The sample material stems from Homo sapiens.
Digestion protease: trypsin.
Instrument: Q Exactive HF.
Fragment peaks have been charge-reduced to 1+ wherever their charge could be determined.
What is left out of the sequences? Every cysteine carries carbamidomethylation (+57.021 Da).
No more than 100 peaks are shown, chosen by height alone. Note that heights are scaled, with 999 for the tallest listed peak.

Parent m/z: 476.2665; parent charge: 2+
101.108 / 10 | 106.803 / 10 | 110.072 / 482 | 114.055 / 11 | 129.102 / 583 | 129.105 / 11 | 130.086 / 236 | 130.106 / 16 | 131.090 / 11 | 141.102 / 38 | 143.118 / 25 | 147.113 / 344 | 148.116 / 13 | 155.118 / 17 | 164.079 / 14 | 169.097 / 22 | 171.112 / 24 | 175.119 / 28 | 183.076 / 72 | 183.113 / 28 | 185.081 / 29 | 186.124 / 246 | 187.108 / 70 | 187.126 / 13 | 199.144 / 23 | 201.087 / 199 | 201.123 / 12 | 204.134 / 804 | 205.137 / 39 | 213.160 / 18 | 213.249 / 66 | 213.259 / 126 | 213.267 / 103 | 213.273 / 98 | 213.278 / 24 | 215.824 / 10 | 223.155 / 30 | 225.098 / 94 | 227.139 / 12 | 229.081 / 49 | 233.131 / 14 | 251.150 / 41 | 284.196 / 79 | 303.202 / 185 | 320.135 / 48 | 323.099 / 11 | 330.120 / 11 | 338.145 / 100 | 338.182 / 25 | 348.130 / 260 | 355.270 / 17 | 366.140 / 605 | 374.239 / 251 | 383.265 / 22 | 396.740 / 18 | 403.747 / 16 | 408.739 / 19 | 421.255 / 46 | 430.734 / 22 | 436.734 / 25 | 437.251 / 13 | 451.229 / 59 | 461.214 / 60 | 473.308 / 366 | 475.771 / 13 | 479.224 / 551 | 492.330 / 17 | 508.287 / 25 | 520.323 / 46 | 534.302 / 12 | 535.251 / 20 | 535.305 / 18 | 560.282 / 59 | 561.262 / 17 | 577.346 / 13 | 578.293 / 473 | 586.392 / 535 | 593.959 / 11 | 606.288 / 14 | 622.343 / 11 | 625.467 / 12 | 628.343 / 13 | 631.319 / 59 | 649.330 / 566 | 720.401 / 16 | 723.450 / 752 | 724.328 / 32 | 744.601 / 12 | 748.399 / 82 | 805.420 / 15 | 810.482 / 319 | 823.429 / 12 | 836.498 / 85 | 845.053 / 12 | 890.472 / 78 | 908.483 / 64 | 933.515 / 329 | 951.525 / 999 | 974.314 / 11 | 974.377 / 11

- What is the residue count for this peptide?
  Its length is 8 residues.

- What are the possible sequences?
  (+26.02)-SDHIVVQK
Probability correct: 85%

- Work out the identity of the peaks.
  - y1, 147.113
- y3, 374.239
- y4, 473.308
- y5, 586.392
- y6, 723.450
- b1, 114.055
- b2, 229.081
- b3, 366.140
- b4, 479.224
- b5, 578.293
- b7, 805.420
- y1-H2O, 129.102
- y1-NH3, 130.086
- b3-H2O, 348.130
- b4-H2O, 461.214
- b5-H2O, 560.282
- a2, 201.087
- a3, 338.145
- a4, 451.229
- prec, 951.525
- int(VV), 199.144
- int(IV), 213.160
- int(HI-CO), 223.155
- int(HI), 251.150
- Imm-K, 101.108
- Imm-H, 110.072
- y1-H2O isotope, 130.106
- y1-NH3 isotope, 131.090
- y1 isotope, 148.116

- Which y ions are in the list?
  y1, y3, y4, y5 and y6.

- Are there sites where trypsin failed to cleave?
  None were missed.

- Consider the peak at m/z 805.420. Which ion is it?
  m/z 805.420 = b7; the first 7 residues (SDHIVVQ), charge 1+.